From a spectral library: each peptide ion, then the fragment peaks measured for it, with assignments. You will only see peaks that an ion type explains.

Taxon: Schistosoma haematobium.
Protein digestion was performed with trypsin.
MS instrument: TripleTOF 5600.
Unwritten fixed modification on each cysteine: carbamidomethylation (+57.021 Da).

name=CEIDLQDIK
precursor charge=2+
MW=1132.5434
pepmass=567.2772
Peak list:
101.072	14 [immonium Q]
129.102	26 [y1-H2O]
130.085	18 [y1-NH3]
133.042	23 [a1]
147.111	30 [y1]
242.150	15 [int(LQ)]
260.196	49 [y2]
262.085	80 [a2]
290.082	81 [b2]
357.175	15 [int(DLQ)]
358.193	15 [y3-NH3]
375.224	17 [y3]
403.164	27 [b3]
472.202	14 [int(DLQD)]
503.279	18 [y4]
518.193	32 [b4]
558.265	18 [prec-H2O++]
616.376	41 [y5]
731.393	100 [y6]
844.486	90 [y7]
955.521	14 [y8-H2O]
973.526	23 [y8]
END
Certainty: confident, 99%

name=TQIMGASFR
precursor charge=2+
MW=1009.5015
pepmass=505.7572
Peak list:
120.080	5 [immonium F]
175.117	3 [y1]
202.119	2 [a2]
212.103	3 [b2-H2O]
213.085	2 [b2-NH3]
230.114	50 [b2]
305.162	3 [y2-NH3]
343.197	14 [b3]
392.193	3 [y3-NH3]
409.218	4 [y3]
480.262	3 [y4]
520.246	2 [y5-NH3]
537.281	36 [y5]
651.296	3 [y6-NH3]
668.320	72 [y6]
781.408	100 [y7]
891.447	3 [y8-H2O]
892.437	7 [y8-NH3]
1010.512	20 [prec]
END
Certainty: confident, 99%

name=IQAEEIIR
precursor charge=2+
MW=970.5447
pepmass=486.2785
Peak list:
175.117	5 [y1]
201.085	1 [int(AE)]
214.153	2 [a2]
225.123	7 [b2-NH3]
227.175	2 [int(II)]
242.148	21 [b2]
288.202	4 [y2]
313.187	4 [b3]
330.128	4 [int(AEE)]
401.284	6 [y3]
530.329	9 [y4]
554.249	1 [b5-NH3]
641.355	3 [y5-H2O]
659.373	16 [y5]
713.375	2 [y6-NH3]
730.410	100 [y6]
840.462	9 [y7-H2O]
841.446	20 [y7-NH3]
858.469	15 [y7]
971.549	36 [prec]
END
Certainty: confident, 99%